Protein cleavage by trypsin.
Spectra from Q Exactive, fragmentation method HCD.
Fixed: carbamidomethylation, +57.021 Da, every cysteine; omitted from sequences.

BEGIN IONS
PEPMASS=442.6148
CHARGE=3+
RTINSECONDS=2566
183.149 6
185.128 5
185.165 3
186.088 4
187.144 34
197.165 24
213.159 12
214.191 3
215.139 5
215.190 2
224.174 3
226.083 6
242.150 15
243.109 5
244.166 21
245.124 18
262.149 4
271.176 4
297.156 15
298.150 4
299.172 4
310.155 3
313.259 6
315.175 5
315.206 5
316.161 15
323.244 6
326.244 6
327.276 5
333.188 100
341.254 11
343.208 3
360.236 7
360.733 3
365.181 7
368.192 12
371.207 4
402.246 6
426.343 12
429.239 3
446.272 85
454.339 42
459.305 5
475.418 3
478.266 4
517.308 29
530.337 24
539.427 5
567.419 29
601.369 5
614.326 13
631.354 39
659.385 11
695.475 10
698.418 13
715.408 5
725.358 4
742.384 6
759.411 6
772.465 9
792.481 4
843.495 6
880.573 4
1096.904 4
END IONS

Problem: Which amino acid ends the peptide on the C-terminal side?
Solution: It is arginine (R).

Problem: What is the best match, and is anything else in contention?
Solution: KIVILQNAIASR
Assignment confidence: 0.99

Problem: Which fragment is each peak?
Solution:
AI internal 185.13
IV-28 internal 185.17
NA internal 186.09
IV internal 213.16
a2 214.19
b2-18 224.17
LQ internal 242.15
QN internal 243.11
y2-17 245.12
y2 262.15
NAI internal 299.17
a3 313.26
y3-18 315.18
y3-17 316.16
b3-18 323.24
IVI internal 326.24
y3 333.19
b3 341.25
y7-18^2 371.21
a4 426.34
y4-17 429.24
y4 446.27
b4 454.34
y5 517.31
a5 539.43
b5 567.42
y6-17 614.33
y6 631.35
b6 695.48
y7-17 742.38
y7 759.41
b8 880.57
Probably mixed in: WPAQALEAVGRK [z=3] - y3 360.24, y4 459.31, y5 530.34, y6 659.39, y7 772.47